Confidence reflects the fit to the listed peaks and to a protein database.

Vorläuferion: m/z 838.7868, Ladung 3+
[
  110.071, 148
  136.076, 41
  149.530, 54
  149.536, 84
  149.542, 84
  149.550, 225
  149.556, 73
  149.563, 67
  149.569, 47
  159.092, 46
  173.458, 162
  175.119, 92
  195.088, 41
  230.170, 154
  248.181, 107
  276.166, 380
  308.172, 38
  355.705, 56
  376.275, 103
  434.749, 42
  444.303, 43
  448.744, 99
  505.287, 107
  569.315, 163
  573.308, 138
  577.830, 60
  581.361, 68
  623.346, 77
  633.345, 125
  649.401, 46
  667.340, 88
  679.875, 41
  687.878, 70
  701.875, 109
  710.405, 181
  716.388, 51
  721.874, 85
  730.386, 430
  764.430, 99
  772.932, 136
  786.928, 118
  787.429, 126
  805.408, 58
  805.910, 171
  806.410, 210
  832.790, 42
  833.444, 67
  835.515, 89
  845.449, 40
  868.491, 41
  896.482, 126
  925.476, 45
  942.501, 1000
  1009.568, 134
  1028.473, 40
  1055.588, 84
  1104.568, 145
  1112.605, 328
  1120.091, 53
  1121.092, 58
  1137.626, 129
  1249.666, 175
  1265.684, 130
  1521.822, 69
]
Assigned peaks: 110.07 is imm H, 159.09 is imm W, 175.12 is y1, 195.09 is HG internal, 230.17 is cleaved tag, 276.17 is y2, 308.17 is HGI internal, 355.71 is b4++, 444.30 is b2, 448.74 is b5++, 505.29 is b6++, 569.32 is b7++, 581.36 is b3, 633.35 is b8++, 701.88 is b9++, 710.41 is b4, 721.87 is b10-NH3++, 730.39 is b10++, 786.93 is b11++, 787.43 is b11++ isotope, 832.79 is p-H2O+++, 845.45 is y8, 868.49 is a5, 896.48 is b5, 925.48 is y9-NH3, 942.50 is y9, 1009.57 is b6, 1055.59 is y10, 1112.61 is y11, 1120.09 is b18++, 1137.63 is b7, 1249.67 is y12, 1265.68 is b8
Top hit: [TMT6plex]-TLHEWLQQHGIPGLQGVDTR
Conf.: 99%
Modifications: a TMT 6/10/11-plex tag on the N-terminus | Theoretical neutral mass: 2513.3342 Da | Precursor error: +1.7 ppm | Bond coverage: 13 of 19 | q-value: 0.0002 | From protein: Multifunctional protein CAD (CAD, P27708) | Protein positions: 103-122 | Species: Homo sapiens

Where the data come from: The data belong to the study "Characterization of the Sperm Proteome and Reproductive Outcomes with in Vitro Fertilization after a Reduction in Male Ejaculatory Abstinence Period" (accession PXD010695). Origin (species): Homo sapiens. The sample: material: sperm from semen; clinical group: normal. Proteolysis: trypsin. Setup: Orbitrap Fusion, HCD.